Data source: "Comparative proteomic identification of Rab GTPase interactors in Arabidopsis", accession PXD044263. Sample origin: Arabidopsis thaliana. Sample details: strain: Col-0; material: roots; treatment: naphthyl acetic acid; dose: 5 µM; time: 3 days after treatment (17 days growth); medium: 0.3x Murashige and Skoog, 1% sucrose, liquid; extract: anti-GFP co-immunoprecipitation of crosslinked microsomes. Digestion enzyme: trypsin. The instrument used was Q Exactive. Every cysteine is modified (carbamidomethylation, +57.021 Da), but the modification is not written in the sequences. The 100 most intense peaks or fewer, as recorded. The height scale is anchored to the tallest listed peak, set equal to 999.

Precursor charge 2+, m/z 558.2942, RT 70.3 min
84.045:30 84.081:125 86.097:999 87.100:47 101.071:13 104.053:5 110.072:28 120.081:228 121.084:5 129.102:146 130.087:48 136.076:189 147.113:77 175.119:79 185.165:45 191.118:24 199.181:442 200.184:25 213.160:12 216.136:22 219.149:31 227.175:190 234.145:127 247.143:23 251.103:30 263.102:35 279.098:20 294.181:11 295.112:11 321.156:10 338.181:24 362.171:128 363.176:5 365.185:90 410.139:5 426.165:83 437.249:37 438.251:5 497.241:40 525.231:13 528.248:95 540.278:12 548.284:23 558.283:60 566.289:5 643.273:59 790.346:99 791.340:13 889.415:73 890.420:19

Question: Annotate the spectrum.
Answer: 147.113 y1 +K, 234.145 y2 +S, 365.185 y3 +M, 528.248 y4 +Y, 643.273 y5 +D, 790.346 y6 +F, 889.415 y7 +V, 227.175 b2 +LL, 129.102 y1-H2O, 130.087 y1-NH3, 216.136 y2-H2O, 199.181 a2, 185.165 int(LV-CO), 213.160 int(LV), 219.149 int(VF-CO), 247.143 int(VF), 251.103 int(DY-CO), 263.102 int(FD), 279.098 int(DY), 295.112 int(YM), 362.171 int(VFD), 410.139 int(DYM), 426.165 int(FDY), 525.231 int(VFDY), 84.081 Imm-K-NH3, 86.097 Imm-L/I, 104.053 Imm-M, 120.081 Imm-F, 136.076 Imm-Y, 87.100 Imm-L/I M+1, 121.084 Imm-F M+1, 200.184 a2 M+1, 363.176 int(VFD) M+1, 890.420 y7 M+1

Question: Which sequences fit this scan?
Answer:
- LLVFDYMSK	0.99